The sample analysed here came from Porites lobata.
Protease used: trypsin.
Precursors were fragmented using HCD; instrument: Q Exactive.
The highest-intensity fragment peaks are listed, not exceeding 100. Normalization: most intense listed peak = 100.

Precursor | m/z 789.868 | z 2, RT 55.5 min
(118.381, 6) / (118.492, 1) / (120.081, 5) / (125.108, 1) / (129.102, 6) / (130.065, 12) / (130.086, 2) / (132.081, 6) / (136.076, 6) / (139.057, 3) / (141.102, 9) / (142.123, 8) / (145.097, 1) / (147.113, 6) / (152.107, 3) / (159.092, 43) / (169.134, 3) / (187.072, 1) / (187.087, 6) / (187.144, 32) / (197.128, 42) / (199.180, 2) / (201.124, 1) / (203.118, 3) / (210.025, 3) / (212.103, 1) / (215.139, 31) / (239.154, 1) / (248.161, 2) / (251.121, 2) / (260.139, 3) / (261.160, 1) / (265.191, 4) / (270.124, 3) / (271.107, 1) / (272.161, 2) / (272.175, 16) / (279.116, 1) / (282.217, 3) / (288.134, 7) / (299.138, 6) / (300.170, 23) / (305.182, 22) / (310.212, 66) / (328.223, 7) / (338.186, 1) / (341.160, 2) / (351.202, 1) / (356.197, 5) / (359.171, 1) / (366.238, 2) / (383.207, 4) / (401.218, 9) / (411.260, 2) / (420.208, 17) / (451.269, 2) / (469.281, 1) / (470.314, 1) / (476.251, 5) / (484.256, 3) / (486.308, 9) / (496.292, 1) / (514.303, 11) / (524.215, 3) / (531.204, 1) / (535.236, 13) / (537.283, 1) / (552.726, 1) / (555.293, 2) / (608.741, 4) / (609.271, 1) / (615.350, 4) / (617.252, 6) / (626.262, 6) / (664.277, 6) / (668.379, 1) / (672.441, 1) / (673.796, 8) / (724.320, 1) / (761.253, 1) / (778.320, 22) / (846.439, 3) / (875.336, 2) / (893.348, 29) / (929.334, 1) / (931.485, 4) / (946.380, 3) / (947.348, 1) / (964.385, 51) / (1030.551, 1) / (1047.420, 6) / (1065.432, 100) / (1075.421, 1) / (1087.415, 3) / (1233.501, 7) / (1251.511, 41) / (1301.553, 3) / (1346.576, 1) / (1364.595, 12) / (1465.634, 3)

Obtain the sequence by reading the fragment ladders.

The precursor is at m/z 789.868, its charge is 2+, and its neutral mass is 1577.721 Da.

y ladder, starting at 19.018 for water plus a proton, read from the C-terminus:
y1 147.113: +128.095 = K
y2 248.161: +101.048 = T
y3 305.182: +57.021 = G
y4 420.208: +115.026 = D
y5 535.236: +115.028 = D
y6 664.277: +129.041 = E
y7 778.320: +114.043 = N
y8 893.348: +115.028 = D
y9 964.385: +71.037 = A
y10 1065.432: +101.047 = T
y11 1251.511: +186.079 = W
y12 1364.595: +113.084 = L/I
y13 1465.634: +101.039 = T
Delta (MH+ - last y): 113.09 = L/I

b series | from N-terminus | start H+ (1.007):
b2 215.139: +214.132 = possibly L/I + T
b3 328.223: +113.084 = L/I
b4 514.303: +186.080 = W
b5 615.350: +101.047 = T

The matched sequence, LTLWTADNEDDGTK, has a theoretical mass of 1577.721 Da. Note that the steps do not separate L from I.

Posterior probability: 0.99
Peak identities:
mz,ion
147.11,y1
248.16,y2
305.18,y3
420.21,y4
535.24,y5
664.28,y6
778.32,y7
893.35,y8
964.39,y9
1065.43,y10
1251.51,y11
626.26,y11^2
1364.60,y12
1465.63,y13
215.14,b2
328.22,b3
514.30,b4
615.35,b5
129.10,y1-H2O
130.09,y1-NH3
875.34,y8-H2O
946.38,y9-H2O
1047.42,y10-H2O
524.22,y10-H2O^2
1233.50,y11-H2O
617.25,y11-H2O^2
1346.58,y12-H2O
673.80,y12-H2O^2
724.32,y13-H2O^2
197.13,b2-H2O
310.21,b3-H2O
496.29,b4-H2O
668.38,b6-H2O
187.14,a2
486.31,a4
187.07,internal AD
260.14,internal WT-CO
270.12,internal WT-H2O
272.18,internal LW-CO
288.13,internal WT
300.17,internal LW
341.16,internal WTA-H2O
359.17,internal WTA
383.21,internal TLW-H2O
401.22,internal TLW
159.09,W immonium